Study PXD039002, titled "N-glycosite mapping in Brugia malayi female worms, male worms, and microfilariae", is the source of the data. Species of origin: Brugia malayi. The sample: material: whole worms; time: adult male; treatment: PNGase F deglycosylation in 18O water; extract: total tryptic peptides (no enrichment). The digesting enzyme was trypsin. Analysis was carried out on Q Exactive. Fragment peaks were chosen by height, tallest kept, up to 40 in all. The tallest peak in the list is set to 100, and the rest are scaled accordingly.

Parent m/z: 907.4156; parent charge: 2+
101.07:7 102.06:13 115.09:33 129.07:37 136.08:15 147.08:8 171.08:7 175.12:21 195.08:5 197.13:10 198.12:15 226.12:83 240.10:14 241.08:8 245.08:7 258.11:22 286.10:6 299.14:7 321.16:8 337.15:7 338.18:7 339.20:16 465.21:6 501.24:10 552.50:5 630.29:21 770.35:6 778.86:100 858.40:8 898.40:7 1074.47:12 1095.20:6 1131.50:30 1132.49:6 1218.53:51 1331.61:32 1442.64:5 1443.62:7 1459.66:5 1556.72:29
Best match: EQPQLSGSELDEYYR (almost certain)
Modifications: none
Calculated monoisotopic mass: 1812.8166 Da
Intensity explained: 80%
Bonds covered: 11 of 14
Protein's organism: Brugia malayi
Residues the ladder does not order: E1-Q2, S8-E9, L10-D11
Marked peaks:
immonium Q: 101.07
a1: 102.06
immonium Y: 136.08
y1: 175.12
internal QP-CO: 198.12
internal QP: 226.12
b2-H2O: 240.10
b2-NH3: 241.08
internal DE: 245.08
b2: 258.11
y2-NH3: 321.16
b3-H2O: 337.15
y2: 338.18
internal PQL: 339.20
b4-H2O: 465.21
y3: 501.24
y4: 630.29
y13-NH3^2: 770.35
y13^2: 778.86
y6: 858.40
precursor-H2O^2: 898.40
y8: 1074.47
y9: 1131.50
y10: 1218.53
y11: 1331.61
y12-NH3: 1442.64
y12: 1459.66
y13: 1556.72